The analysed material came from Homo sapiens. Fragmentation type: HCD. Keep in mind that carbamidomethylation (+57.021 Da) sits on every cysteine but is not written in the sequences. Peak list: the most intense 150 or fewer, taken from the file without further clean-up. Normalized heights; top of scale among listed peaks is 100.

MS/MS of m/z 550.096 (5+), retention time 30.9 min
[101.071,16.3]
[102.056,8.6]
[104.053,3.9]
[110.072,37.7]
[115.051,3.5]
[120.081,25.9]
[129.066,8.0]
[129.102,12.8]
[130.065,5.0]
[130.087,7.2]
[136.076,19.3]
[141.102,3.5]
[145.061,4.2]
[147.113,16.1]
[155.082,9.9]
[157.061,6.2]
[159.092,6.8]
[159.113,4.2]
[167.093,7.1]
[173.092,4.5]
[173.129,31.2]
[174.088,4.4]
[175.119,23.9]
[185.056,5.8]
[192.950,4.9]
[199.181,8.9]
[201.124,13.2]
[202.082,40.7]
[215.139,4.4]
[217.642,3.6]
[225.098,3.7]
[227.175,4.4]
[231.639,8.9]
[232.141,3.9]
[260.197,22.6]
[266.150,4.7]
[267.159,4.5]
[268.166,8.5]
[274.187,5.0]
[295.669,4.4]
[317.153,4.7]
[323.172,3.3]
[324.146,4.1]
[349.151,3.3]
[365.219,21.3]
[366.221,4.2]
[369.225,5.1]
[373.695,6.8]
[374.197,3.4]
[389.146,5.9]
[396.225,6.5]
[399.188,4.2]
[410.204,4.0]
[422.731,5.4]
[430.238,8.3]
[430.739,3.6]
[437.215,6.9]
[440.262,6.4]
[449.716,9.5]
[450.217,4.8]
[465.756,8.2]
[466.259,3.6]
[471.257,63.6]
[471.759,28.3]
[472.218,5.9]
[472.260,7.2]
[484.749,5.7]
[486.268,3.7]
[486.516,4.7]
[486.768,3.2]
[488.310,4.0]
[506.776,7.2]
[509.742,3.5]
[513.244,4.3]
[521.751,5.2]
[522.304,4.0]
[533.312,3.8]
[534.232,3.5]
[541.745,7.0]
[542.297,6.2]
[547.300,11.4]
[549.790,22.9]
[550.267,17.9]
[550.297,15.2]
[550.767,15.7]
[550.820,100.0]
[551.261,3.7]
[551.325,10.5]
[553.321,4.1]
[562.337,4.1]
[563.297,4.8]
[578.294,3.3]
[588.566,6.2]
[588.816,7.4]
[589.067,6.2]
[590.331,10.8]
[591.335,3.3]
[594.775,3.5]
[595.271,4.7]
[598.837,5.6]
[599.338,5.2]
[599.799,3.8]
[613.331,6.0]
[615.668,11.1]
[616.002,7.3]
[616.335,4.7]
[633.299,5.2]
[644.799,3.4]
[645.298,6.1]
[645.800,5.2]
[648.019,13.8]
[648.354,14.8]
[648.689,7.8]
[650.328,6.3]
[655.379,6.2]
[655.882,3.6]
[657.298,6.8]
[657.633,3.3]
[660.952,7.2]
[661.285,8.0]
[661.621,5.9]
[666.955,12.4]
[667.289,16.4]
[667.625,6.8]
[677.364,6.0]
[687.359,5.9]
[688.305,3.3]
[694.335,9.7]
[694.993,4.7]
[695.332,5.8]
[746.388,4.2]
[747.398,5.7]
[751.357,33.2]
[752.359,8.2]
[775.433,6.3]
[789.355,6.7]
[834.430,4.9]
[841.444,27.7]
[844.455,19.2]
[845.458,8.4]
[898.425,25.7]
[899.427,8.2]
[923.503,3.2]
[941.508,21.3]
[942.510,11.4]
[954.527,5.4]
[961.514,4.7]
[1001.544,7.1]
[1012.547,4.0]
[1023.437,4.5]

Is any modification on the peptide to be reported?
No, nothing to report.

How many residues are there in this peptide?
It has 28 residues.

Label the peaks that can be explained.
175.119: y1, 553.321: y4, 747.398: y6, 844.455: y7, 422.731: y7^2+, 941.508: y8, 471.257: y8^2+, 1012.547: y9, 506.776: y9^2+, 542.297: y10^2+, 598.837: y11^2+, 655.379: y12^2+, 615.668: y17^3+, 648.019: y18^3+, 129.066: b2, 396.225: b5, 590.331: b7, 101.071: a2, 562.337: a7, 266.150: int. PPA, 268.166: int. PGL, 323.172: int. PPAG, 365.219: int. PGLP, 410.204: int. PPAGS, 533.312: int. PGLPPA, 534.232: int. PPDSH, 633.299: int. PPDSHV, 110.072: imm(H), 366.221: int. PGLP isotope, 471.759: y8^2+ isotope, 472.260: y8^2+ 2nd isotope, 591.335: b7 isotope, 599.338: y11^2+ isotope, 616.002: y17^3+ isotope, 616.335: y17^3+ 2nd isotope, 648.354: y18^3+ isotope, 648.689: y18^3+ 2nd isotope, 655.882: y12^2+ isotope, 845.458: y7 isotope, 942.510: y8 isotope

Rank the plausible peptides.
GAPGLPPAGSPPDSHVLLAAPPGHQLHR
Match confidence: confident
Lower-ranked matches: nothing close

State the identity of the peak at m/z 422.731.
For m/z 422.731, the assignment is y7^2+: the last 7 residues (PGHQLHR), charge 2+.

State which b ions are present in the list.
b2, b5 and b7.

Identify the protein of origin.
Alpha-2-HS-glycoprotein (AHSG, P02765), residues 284 to 311.

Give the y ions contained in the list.
y1, y4, y6, y7, y8, y9, y10, y11, y12, y17 and y18.